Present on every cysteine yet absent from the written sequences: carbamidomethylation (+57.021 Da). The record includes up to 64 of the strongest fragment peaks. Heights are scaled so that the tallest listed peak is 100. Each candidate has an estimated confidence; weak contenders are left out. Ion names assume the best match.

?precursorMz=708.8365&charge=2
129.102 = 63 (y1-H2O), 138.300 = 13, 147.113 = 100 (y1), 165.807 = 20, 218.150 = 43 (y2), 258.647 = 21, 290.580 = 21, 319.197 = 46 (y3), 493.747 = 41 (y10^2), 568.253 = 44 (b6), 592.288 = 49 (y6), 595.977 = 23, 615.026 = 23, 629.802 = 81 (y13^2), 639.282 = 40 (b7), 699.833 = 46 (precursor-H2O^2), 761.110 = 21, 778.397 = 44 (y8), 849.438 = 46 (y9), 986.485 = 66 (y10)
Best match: SAGSQHASVSGETAK, firm
Modifications: none
Molecular formula: C56H93N19O24
Error: -4.0 ppm
Cleavages seen: 8 of 14
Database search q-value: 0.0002
Protein: ATP-dependent zinc metalloprotease FtsH (ftsH, Q88DV1)
Species: Pseudomonas putida
Precursor neutral mass: 1415.658 Da
Residues whose order the peaks leave open: S1-A2, G3-Q5, S8-V9, S10-E12

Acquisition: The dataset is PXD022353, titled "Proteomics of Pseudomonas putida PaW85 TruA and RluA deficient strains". Material from Pseudomonas putida KT2440 was analysed. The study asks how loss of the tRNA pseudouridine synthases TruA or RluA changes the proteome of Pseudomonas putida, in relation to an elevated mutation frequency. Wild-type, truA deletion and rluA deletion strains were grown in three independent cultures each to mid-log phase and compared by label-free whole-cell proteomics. Experimental condition: strain: PaW85 (KT2440 isogenic); material: whole cells; genotype: truA deletion; medium: M9 glucose + casamino acids; time: mid-log phase. Digestion protease: trypsin. MS used: LTQ Orbitrap XL.